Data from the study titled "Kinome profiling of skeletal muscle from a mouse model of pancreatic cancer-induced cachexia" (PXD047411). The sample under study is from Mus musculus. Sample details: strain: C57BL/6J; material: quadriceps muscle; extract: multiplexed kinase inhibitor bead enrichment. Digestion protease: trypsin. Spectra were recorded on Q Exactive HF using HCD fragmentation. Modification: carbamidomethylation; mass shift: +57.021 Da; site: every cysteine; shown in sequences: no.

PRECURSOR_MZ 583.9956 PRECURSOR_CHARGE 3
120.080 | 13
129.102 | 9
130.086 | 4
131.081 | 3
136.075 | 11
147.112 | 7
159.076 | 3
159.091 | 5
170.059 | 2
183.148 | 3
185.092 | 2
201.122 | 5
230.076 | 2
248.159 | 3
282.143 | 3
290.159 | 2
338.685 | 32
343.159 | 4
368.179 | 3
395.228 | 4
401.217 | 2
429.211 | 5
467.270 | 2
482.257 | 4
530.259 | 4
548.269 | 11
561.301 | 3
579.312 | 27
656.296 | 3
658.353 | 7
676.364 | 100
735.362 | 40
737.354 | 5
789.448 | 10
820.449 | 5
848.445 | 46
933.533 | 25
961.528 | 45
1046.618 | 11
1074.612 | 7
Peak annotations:
- F immonium, 120.080
- y1-H2O+, 129.102
- y1-NH3+, 130.086
- a2+, 131.081
- y1+, 147.112
- b2+, 159.076
- internal PS, 185.092
- internal SI, 201.122
- y2+, 248.159
- internal PPS, 282.143
- y5++, 290.159
- y6++, 338.685
- y3+, 395.228
- internal PPSF, 429.211
- y4+, 482.257
- internal PPSFT, 530.259
- y5-H2O+, 561.301
- y5+, 579.312
- y6-H2O+, 658.353
- y6+, 676.364
- b7+, 735.362
- y7+, 789.448
- a8+, 820.449
- b8+, 848.445
- a9+, 933.533
- b9+, 961.528
- a10+, 1046.618
- b10+, 1074.612
Matches:
  ASINVLDLIIPPSFTK and a sodium ion in place of a proton (+21.982 Da), position not fixed by the fragments: 0.90
Observed mass: 1748.965 Da